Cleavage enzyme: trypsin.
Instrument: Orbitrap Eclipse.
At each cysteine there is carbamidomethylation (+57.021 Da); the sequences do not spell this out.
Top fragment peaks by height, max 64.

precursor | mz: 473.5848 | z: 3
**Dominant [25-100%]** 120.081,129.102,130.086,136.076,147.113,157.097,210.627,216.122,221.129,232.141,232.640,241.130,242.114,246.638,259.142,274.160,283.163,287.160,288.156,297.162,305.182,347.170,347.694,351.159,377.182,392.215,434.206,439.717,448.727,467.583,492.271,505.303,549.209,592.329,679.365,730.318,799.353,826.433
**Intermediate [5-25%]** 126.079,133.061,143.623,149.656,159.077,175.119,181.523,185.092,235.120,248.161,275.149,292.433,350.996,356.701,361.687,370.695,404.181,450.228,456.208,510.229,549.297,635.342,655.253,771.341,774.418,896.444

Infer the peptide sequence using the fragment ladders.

Neutral precursor mass: 1417.733 Da, from m/z 473.5848 at charge 3+.

y series, C-terminal residue first, counted from water plus a proton (19.018):
y1 147.113: +128.095 = K
y2 248.161: +101.048 = T
y3 305.182: +57.021 = G
y4 392.215: +87.033 = S
y5 505.303: +113.088 = L/I
y6 592.329: +87.026 = S
y7 679.365: +87.036 = S
y8 826.433: +147.068 = F
The gap from the last y ion to the whole peptide (MH+) is 592.31, which corresponds to a gap of unknown composition

Together the steps give <592.31>FSSLSGTK, with each open stretch written as its mass. Read L as L or I.

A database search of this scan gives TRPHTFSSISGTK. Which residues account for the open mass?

592.31 Da is TRPHT, whose residues add up to 592.308.
Its calculated mass is 1417.731 Da, and the precursor gives 1417.733.

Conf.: secure
Annotation: 120.08 = F immonium; 129.10 = y1-H2O; 130.09 = y1-NH3; 147.11 = y1; 241.13 = b2-NH3; 246.64 = b4^2; 248.16 = y2; 288.16 = y3-NH3; 297.16 = b5^2; 305.18 = y3; 361.69 = b6-H2O^2; 370.70 = b6^2; 392.22 = y4; 448.73 = b8-H2O^2; 467.58 = precursor-H2O^3; 492.27 = b4; 505.30 = y5; 592.33 = y6; 679.37 = y7; 826.43 = y8; 896.44 = b8-H2O